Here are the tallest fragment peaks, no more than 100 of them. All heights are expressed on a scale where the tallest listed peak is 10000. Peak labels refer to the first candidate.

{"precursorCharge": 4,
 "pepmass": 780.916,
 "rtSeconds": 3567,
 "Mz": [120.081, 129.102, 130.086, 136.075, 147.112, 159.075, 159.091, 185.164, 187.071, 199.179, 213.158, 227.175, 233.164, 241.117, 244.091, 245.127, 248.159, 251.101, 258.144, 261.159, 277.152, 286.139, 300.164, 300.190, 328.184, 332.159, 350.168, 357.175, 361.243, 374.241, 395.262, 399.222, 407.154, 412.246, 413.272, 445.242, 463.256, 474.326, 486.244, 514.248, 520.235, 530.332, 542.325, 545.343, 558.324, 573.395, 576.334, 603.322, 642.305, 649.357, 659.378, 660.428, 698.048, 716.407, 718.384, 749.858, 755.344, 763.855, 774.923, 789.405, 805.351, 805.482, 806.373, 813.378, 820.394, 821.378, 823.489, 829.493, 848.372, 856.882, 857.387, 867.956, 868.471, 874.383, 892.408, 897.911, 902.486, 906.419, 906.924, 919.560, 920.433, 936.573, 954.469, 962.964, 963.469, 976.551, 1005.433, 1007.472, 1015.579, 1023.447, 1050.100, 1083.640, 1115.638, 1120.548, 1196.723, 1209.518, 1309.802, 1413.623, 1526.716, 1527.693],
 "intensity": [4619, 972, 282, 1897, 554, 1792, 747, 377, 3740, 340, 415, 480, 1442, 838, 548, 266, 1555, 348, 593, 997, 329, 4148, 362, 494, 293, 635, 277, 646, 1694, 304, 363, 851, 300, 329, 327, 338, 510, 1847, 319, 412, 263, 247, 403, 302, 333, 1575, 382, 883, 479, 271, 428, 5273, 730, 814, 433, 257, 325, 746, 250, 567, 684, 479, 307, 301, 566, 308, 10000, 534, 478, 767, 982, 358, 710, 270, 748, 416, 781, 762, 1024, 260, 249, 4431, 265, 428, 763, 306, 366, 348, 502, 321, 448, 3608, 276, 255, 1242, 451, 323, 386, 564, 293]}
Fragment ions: 147.112 y1 +K, 248.159 y2 +T, 361.243 y3 +L, 474.326 y4 +L, 573.395 y5 +V, 660.428 y6 +S, 823.489 y7 +Y, 412.246 y7++, 936.573 y8 +L, 1083.640 y9 +F, 542.325 y9++, 1196.723 y10 +L, 1309.802 y11 +L, 187.071 b2 +DA, 286.139 b3 +V, 399.222 b4 +L, 514.248 b5 +D, 642.305 b6 +Q, 892.408 b8 +YS, 1023.447 b9 +M, 1209.518 b10 +W, 856.882 b15++, 906.419 b16++ +V, 962.964 b17++ +L, 129.102 y1-H2O, 130.086 y1-NH3, 805.482 y7-H2O, 874.383 b8-H2O, 1005.433 b9-H2O, 848.372 b15-NH3++, 897.911 b16-NH3++, 159.075 a2, 258.144 a3, 185.164 internal-VL-CO, 199.179 internal-LL-CO, 213.158 internal-VL, 227.175 internal-LL, 233.164 internal-LF-CO, 244.091 internal-DQ, 251.101 internal-YS, 261.159 internal-LF, 277.152 internal-LY, 300.164 internal-GNK, 300.190 internal-SVL, 328.184 internal-VLD, 332.159 internal-YSV-H2O, 350.168 internal-YSV, 357.175 internal-LDQ, 374.241 internal-LLF, 407.154 internal-DQY, 413.272 internal-SVLL, 463.256 internal-LYSV, 486.244 internal-WGNK, 520.235 internal-LDQY, 120.081 F immonium, 136.075 Y immonium, 159.091 W immonium, 857.387 b15++ 13C, 906.924 b16++ 13C, 963.469 b17++ 13C
Peptide call: DAVLDQYSMWGNKFGVLLFLYSVLLTK (confident, 99%)
Modifications: none
Elemental formula: C149H226N32O39S
Theoretical neutral mass: 3119.6406 Da
Explained intensity: 80%
Bond coverage: 20 of 26
Neutral mass: 3119.635 Da

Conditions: Sample from Homo sapiens. The digesting enzyme was trypsin. Fragmented using HCD.